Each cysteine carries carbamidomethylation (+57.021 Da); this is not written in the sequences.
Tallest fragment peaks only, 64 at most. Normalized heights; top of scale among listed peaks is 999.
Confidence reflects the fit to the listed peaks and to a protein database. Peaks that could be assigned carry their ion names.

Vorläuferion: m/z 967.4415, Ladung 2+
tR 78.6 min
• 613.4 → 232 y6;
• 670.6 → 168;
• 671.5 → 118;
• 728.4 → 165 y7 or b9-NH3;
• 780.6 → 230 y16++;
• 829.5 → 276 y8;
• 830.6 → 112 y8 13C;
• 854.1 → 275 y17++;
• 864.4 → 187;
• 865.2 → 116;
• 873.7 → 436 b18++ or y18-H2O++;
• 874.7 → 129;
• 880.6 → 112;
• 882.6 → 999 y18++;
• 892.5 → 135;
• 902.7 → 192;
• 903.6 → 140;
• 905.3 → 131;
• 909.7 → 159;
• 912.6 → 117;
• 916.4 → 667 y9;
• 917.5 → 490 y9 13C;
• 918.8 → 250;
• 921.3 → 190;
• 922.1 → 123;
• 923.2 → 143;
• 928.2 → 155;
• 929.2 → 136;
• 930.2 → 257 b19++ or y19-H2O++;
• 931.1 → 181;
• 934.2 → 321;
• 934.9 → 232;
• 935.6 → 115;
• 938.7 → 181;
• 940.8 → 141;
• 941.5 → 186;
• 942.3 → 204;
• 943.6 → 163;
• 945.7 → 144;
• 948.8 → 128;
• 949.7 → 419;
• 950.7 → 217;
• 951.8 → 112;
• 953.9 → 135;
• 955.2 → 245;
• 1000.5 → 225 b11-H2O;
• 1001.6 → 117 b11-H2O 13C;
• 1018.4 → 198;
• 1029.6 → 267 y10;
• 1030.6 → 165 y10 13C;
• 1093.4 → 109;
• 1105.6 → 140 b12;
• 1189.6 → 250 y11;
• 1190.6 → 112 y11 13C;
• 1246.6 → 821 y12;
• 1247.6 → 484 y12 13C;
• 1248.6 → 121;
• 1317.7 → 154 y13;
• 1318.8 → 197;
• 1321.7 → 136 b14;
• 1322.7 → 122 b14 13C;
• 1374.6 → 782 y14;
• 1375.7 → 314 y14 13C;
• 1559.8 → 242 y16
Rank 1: GIGFGQGAGCLSTDTGEHLG - almost certain
Elemental formula: C80H124N24O30S
Calculated mass: 1932.8636 Da
Intensity explained: 57%
Backbone bonds with an ion: 11 of 19
Protein match: Cysteine and glycine-rich protein 3 (Csrp3, P50462)
Residues: 70-89
Neutral mass: 1932.868 Da
Peptide ends: one end was not made by the enzyme

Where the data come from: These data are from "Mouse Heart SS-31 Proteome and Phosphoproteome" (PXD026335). Taxonomy: Mus musculus. Conditions of this sample: material: heart; extract: phosphopeptide enrichment (Fe-IMAC); method: LTQ Orbitrap Velos, CID ion trap MS/MS. The peptides come from proteins digested with trypsin. The fragments were produced by CID. Fragments were measured at unit resolution, so match them within 0.5 m/z.